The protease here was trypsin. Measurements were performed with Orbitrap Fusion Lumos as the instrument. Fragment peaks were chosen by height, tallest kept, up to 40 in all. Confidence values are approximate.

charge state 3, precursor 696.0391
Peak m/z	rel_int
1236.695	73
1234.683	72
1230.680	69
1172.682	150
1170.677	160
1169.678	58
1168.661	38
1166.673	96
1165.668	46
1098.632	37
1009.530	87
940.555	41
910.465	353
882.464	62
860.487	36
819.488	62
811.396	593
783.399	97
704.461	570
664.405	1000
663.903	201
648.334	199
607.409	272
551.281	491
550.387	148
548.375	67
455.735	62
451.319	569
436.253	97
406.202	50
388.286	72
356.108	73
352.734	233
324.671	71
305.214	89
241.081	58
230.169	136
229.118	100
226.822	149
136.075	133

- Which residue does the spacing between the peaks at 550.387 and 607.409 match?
  The observed gap, 57.022, agrees with the residue mass of glycine (G), 57.021.

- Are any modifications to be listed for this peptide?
  Yes, report a TMTpro tag on the N-terminus and a TMTpro tag on K13.

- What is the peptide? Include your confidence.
  (tmtpro)-MDPYVVEEDPGVK(tmtpro)
Confidence: very high

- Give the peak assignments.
  m/z 451.319: y1
m/z 550.387: y2
m/z 607.409: y3
m/z 704.461: y4
m/z 352.734: y4++
m/z 819.488: y5
m/z 436.253: b1
m/z 551.281: b2
m/z 648.334: b3
m/z 811.396: b4
m/z 910.465: b5
m/z 1009.530: b6
m/z 783.399: a4
m/z 882.464: a5
m/z 229.118: int. VE
m/z 136.075: immonium Y
m/z 305.214: intact tag

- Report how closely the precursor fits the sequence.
  Calc. m/z 696.0389, error +0.3 ppm.

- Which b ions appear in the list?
  b1, b2, b3, b4, b5 and b6.